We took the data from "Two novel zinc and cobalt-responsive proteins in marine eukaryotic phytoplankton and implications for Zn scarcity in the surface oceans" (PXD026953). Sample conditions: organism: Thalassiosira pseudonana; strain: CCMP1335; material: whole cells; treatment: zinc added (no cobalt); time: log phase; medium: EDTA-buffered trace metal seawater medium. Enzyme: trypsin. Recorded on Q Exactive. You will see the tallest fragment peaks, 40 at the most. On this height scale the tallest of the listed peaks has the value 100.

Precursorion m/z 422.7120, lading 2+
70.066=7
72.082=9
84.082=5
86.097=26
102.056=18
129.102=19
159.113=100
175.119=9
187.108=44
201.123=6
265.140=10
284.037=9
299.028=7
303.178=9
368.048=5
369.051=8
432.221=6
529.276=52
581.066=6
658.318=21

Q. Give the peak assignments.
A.
- y1+ +R, 175.12
- y3+ +AG, 303.18
- y4+ +E, 432.22
- y5+ +P, 529.28
- y5++, 265.14
- y6+ +E, 658.32
- b2+ +SV, 187.11
- a2+, 159.11
- imm. P, 70.07
- imm. V, 72.08
- imm. E, 102.06

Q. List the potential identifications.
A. SVEPEAGR - 99%

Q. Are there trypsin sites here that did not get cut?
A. No.

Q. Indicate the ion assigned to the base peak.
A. m/z 159.113: a2+, the first 2 residues (SV), charge 1+, minus CO.

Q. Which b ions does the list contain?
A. b2.